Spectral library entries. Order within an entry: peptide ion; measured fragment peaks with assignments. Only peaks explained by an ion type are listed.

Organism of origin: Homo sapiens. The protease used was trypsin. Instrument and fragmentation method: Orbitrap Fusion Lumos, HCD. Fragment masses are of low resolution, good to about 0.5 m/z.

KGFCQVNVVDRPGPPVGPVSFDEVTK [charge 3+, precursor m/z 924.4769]
230.1 227 <y2-H2O>
248.1 670 <y2>
347.2 255 <y3>
413.3 360 <y7++>
476.2 342 <y4>
564.2 227 <b5>
623.8 246 <b11++>
663.2 292 <b6>
825.2 340 <y7>
841.7 453 <y16++>
847.4 232 <b16++>
899.4 244 <y17++>
915.7 400 <b18-H2O++>
948.7 416 <y18++>
974.0 275 <b19++>
1017.7 238 <b20++>
1055.2 635 <y20++>
1090.8 375 <b21++ or b10>
1104.8 476 <y21++>
1148.9 803 <b22++>
1168.9 245 <y22++>
1213.4 999 <b23++>
1220.3 282 <y23++>
1262.9 545 <b24++>
1293.8 203 <y24++>
1322.4 621 <y25++>
Conf.: high, 99%

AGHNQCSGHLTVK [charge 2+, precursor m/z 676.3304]
129.1 229 <b2>
147.1 152 <y1>
246.1 153 <y2>
248.1 166 <b3-H2O>
266.1 443 <b3>
347.2 285 <y3>
380.1 256 <b4>
460.3 187 <y4>
508.1 153 <b5>
543.9 97 <y10++>
553.8 301 <b11++>
597.3 107 <y5>
603.6 340 <b12++ or y11-H2O++>
611.1 154 <b6>
612.5 999 <y11++>
641.0 410 <y12++>
654.3 148 <y6>
667.3 316 <parent-H2O++>
670.3 128 <a7>
755.3 93 <b8>
844.4 155 <y8>
845.4 85 <y8 13C>
892.4 155 <b9>
972.5 245 <y9>
973.5 96 <y9 13C>
977.5 88 <a10>
1005.5 185 <b10>
1069.5 92 <y10-NH3>
1086.6 621 <y10>
1087.5 270 <y10 13C>
Conf.: high, 99%